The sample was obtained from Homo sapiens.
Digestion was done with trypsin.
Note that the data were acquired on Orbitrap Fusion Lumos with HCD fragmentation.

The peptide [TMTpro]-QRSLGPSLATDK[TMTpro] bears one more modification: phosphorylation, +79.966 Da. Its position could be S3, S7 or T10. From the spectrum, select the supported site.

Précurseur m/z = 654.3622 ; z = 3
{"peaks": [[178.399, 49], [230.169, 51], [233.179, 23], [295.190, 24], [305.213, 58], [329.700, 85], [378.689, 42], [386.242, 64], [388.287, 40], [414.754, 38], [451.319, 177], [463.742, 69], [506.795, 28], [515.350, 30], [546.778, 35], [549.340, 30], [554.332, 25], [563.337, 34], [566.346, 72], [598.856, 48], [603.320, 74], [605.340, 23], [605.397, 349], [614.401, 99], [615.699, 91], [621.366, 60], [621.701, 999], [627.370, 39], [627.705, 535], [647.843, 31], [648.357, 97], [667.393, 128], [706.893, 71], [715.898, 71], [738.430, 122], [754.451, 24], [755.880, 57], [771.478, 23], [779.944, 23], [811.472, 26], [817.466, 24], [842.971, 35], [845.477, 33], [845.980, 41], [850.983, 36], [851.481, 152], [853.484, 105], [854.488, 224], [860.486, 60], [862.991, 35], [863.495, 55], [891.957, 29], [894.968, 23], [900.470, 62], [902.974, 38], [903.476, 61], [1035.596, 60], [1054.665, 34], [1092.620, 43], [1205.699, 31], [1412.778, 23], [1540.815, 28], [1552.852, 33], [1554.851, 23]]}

ion(s): b5++ at 463.742, y7 at 1035.596 and y8 at 1092.620 | fits: S3 | does not fit: S7. S3 fits b5++ at 463.742, y3 at 667.393 and y4 at 738.430; the alternative, T10, fails to. S3 carries the modification: [TMTpro]-QRS[Phospho]LGPSLATDK[TMTpro].

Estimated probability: 0.99
Peak identities: b2++ = 295.190; intact tag = 305.213; b3-H3PO4++ = 329.700; b3++ = 378.689; b4-H3PO4++ = 386.242; b5-H3PO4++ = 414.754; y1 = 451.319; b5++ = 463.742; b7-H3PO4++ = 506.795; b7-H2O++ = 546.778; b8-H3PO4++ = 563.337; y2 = 566.346; b9-H3PO4++ = 598.856; b8-H2O++ = 603.320; parent-H3PO4+++ = 621.701; b9++ = 647.843; parent-H2O+++ = 648.357; y3 = 667.393; b11-H3PO4++ = 706.893; y4 = 738.430; b11++ = 755.880; b4-H3PO4 = 771.478; y7 = 1035.596; y8 = 1092.620; y9 = 1205.699; b11-H3PO4 = 1412.778